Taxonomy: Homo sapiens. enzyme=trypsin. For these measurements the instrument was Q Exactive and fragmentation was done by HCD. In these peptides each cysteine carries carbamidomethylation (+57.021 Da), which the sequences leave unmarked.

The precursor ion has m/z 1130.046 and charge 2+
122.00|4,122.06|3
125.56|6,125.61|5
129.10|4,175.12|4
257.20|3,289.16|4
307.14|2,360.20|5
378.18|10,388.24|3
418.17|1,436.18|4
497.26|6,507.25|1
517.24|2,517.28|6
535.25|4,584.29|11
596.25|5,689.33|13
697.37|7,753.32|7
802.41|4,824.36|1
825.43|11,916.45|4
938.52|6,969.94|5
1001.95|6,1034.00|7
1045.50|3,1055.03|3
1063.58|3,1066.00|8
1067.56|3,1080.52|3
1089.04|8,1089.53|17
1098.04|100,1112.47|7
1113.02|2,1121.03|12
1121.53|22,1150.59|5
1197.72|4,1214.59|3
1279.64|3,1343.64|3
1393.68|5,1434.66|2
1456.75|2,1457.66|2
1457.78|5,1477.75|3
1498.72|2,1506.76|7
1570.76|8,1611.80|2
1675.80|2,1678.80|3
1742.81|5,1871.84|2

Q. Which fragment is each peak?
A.
m/z 175.12: y1
m/z 289.16: y2
m/z 360.20: y3
m/z 497.26: y4
m/z 584.29: y5
m/z 697.37: y6
m/z 825.43: y7
m/z 938.52: y8
m/z 1067.56: y9
m/z 1214.59: y10
m/z 1343.64: y11
m/z 1570.76: y13
m/z 1742.81: y15
m/z 1871.84: y16
m/z 1001.95: y17++
m/z 1066.00: y18++
m/z 257.20: b2
m/z 388.24: b3
m/z 517.28: b4
m/z 689.33: b6
m/z 802.41: b7
m/z 916.45: b8
m/z 1045.50: b9
m/z 1434.66: b12
m/z 1675.80: b14
m/z 1150.59: y10-CH4SO
m/z 1279.64: y11-CH4SO
m/z 1393.68: y12-CH4SO
m/z 1506.76: y13-CH4SO
m/z 1678.80: y15-CH4SO
m/z 969.94: y17-CH4SO++
m/z 1034.00: y18-CH4SO++
m/z 1498.72: b13-CH4SO
m/z 1611.80: b14-CH4SO
m/z 1098.04: p-CH4SO++
m/z 1121.03: p-H2O++
m/z 1121.53: p-NH3++

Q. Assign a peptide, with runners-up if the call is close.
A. KKMEGDLNEM[Oxidation]EIQLSHANR (confidence 99%)

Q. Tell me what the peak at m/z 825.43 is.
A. Ion y7 is the peak at m/z 825.43: the last 7 residues (QLSHANR), charge 1+.

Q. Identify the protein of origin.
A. Myosin-6 (MYH6, P13533), residues 1618 to 1636; it is shared, with other genes numbering 1.

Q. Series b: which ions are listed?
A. b2, b3, b4, b6, b7, b8, b9, b12 and b14.

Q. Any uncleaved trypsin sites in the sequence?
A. 2: after K1 and K2.